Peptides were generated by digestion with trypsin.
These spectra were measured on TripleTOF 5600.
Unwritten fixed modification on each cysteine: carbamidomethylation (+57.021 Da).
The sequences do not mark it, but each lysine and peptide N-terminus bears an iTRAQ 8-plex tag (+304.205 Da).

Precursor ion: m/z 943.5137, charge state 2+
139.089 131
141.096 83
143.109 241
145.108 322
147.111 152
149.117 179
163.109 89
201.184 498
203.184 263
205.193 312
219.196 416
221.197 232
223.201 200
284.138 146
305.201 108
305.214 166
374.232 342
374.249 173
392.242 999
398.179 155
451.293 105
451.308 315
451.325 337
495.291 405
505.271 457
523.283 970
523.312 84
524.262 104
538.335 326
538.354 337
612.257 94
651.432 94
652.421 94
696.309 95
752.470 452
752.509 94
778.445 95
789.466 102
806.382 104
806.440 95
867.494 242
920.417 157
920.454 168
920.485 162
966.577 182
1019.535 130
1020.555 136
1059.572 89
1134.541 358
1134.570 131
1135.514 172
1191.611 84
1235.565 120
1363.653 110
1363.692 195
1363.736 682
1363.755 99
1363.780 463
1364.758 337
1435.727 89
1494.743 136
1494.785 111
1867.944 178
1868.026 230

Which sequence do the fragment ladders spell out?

The precursor at m/z 943.5137, charge 2+, has a neutral mass of 1885.013 Da.

Series: y; read from: C-terminus; start: water plus a proton (19.018):
y1 451.325: +432.307 = K(+304.21)
y2 538.354: +87.029 = S
y3 651.432: +113.078 = L/I
y4 752.470: +101.038 = T
y5 867.494: +115.024 = D
y6 966.577: +99.083 = V
y? 1363.755: +397.178 = a gap, not read here
y? 1494.785: +131.030 = M
What is left from the last y ion to MH+: 391.24 = S with the terminal +304.21

b series, N-terminal end first, starting from the mass of a proton (1.007):
b1 392.242: +391.235 = S with the terminal +304.21
b2 523.283: +131.041 = M
b? 920.454: +397.171 = a gap, not read here
b? 1019.535: +99.081 = V
b? 1134.570: +115.035 = D
b? 1435.727: +301.157 = a gap, not read here
MH+ less water exceeds the last b ion by 432.28, corresponding to K(+304.21)

Reading, N- to C-terminus: SM[397.171 Da]VDTLSK (unresolved stretches are given as masses). L stands for leucine or isoleucine, which have the same mass.

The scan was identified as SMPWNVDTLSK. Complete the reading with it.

Gap 397.171 -> PWN (397.175)
Its calculated mass is 1885.023 Da, and the precursor gives 1885.013.

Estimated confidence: 99%
Matched peaks: intact tag (305.21); b1 (392.24); internal PWN (398.18); y1 (451.33); a2 (495.29); b2-H2O (505.27); b2 (523.28); y2 (538.35); y3 (651.43); y4 (752.47); y5 (867.49); b5 (920.45); y6 (966.58); b6 (1019.54); b7 (1134.57); y9 (1363.76); b10 (1435.73); y10 (1494.79)